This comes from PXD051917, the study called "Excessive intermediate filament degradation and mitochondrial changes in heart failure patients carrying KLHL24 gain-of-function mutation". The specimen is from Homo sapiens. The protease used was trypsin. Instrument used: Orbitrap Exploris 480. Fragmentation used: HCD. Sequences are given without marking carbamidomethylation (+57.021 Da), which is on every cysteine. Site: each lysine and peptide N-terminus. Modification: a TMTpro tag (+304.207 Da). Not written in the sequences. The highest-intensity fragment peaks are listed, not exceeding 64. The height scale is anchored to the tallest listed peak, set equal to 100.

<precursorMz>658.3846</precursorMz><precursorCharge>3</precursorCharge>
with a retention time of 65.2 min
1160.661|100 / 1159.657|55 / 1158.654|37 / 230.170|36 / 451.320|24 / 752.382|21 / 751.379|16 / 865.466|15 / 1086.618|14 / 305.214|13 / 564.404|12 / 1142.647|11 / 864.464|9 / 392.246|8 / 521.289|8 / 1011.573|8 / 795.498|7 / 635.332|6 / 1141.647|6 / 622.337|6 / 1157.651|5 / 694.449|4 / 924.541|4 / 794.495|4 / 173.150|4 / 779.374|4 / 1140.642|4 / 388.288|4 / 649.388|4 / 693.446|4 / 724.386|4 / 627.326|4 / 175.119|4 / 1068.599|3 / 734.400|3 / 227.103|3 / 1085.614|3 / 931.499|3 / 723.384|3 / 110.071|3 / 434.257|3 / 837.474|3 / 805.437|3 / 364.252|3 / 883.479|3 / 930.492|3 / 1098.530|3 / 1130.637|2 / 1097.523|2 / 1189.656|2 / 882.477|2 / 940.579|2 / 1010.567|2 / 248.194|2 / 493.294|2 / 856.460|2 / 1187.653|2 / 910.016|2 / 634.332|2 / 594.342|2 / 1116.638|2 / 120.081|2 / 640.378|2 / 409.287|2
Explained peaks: 305.214 tag ion, 434.257 b1, 451.320 y1, 751.379 a4, 779.374 b4
Proposed peptides:
- ETEDVPKDK, 90%
Elemental formula: C68[13C]21H148N14[15N]6O28
Calculated mass: 1972.1299 Da
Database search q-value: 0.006
Organism: Homo sapiens